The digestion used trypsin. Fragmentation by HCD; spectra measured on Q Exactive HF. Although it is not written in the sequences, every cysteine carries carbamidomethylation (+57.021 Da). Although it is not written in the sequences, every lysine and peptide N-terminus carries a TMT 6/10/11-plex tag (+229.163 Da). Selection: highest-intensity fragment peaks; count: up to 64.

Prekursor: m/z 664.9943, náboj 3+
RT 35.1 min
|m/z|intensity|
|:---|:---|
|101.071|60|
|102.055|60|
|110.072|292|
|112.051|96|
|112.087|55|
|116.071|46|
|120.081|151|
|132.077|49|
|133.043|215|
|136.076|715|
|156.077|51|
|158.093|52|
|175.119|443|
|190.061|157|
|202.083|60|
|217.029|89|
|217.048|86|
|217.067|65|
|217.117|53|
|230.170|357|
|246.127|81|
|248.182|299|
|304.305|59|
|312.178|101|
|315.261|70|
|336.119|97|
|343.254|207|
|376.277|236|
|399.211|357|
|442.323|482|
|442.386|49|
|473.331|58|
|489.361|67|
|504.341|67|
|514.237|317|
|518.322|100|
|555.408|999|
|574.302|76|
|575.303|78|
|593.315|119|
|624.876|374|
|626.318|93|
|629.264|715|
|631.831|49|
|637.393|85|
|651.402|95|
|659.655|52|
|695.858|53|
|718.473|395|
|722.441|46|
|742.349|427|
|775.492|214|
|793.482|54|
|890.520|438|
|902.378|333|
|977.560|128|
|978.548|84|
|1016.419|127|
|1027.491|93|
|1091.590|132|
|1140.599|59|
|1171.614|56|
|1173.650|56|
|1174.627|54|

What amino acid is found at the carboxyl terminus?
R, arginine.

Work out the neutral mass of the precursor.
1991.961 Da [(m/z − 1.00728) × 3].

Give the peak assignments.
175.119 -> y1 | 312.178 -> y2 | 399.211 -> y3 | 514.237 -> y4 | 629.264 -> y5 | 742.349 -> y6 | 902.378 -> y7 | 1016.419 -> y8 | 343.254 -> b1 | 442.323 -> b2 | 555.408 -> b3 | 718.473 -> b4 | 775.492 -> b5 | 890.520 -> b6 | 977.560 -> b7 | 1091.590 -> b8 | 158.093 -> y1-NH3 | 315.261 -> a1 | 202.083 -> internal-SN | 336.119 -> internal-YGD | 110.072 -> Imm-H | 112.087 -> Imm-R-NH3 | 133.043 -> Imm-C(cam) | 136.076 -> Imm-Y | 230.170 -> tag ion

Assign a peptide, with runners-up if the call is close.
- IVLYGDSNCLDDSHR - 99%

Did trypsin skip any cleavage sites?
It has none.

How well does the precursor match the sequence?
Taking 664.9931 as the calculated m/z, the error equals +1.9 ppm.

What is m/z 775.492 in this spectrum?
What appears at m/z 775.492 is b5, namely the first 5 residues (IVLYG), charge 1+.

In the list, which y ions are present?
y1, y2, y3, y4, y5, y6, y7 and y8.